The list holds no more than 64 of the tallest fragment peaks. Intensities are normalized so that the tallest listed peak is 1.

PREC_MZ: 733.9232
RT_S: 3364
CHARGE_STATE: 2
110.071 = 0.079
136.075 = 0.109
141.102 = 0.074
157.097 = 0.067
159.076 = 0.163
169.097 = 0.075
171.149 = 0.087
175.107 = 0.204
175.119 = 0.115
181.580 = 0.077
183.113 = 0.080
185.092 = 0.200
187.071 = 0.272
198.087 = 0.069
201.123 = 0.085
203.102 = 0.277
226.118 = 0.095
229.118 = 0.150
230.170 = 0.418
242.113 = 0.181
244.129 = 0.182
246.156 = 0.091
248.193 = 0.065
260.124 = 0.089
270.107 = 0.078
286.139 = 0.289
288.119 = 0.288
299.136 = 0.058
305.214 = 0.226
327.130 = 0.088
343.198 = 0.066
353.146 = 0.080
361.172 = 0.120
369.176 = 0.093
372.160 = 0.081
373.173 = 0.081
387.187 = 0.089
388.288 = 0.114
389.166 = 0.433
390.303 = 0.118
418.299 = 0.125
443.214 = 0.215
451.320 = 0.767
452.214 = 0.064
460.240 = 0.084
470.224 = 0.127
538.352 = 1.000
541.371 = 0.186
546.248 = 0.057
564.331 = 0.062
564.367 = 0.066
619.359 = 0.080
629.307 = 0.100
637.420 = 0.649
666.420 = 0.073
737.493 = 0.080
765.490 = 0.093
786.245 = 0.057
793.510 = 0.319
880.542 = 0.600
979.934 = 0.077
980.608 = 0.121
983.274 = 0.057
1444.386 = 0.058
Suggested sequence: TTGEVVSGVVSK(tmtpro)
Confidence: 0.99
Alternatives: -
PTMs: a TMTpro tag on K12
Elemental formula: C57[13C]7H112N14[15N]2O22
Monoisotopic mass: 1465.8313 Da
Precursor error: +0.4 ppm
Explained intensity: 65%
Cleavages seen: 8 of 11
Source protein: Cytoskeleton-associated protein 5 (Ckap5, A2AGT5)
Location: 85-96
Neutral mass: 1465.832 Da
Peak labels: 538.352 y(2), 451.320 y(1), 637.420 y(3), 880.542 y(6), 389.166 b(4), 793.510 y(5), 286.139 internal-GEV, 288.119 internal-TGE, 203.102 b(2), 187.071 internal-GE, 305.214 cleaved tag, 175.107 a(2), 185.092 b(2)-H2O, 244.129 internal-VSG, 242.113 b(3)-H2O, 159.076 internal-TG, 229.118 internal-EV, 470.224 b(5)-H2O, 361.172 a(4), 226.118 internal-VSG-H2O, 260.124 b(3), 387.187 internal-TGEV, 201.123 internal-EV-CO, 270.107 internal-TGE-H2O, 157.097 internal-GV, 343.198 internal-VVSG

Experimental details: The origin of the sample is Mus musculus. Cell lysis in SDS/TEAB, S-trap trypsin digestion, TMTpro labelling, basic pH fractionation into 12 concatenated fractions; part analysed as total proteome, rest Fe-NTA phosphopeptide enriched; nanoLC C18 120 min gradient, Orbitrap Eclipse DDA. Sample conditions: material: chondrocytes; extract: total protein (unenriched); fraction: 07. The enzyme used for digestion was trypsin.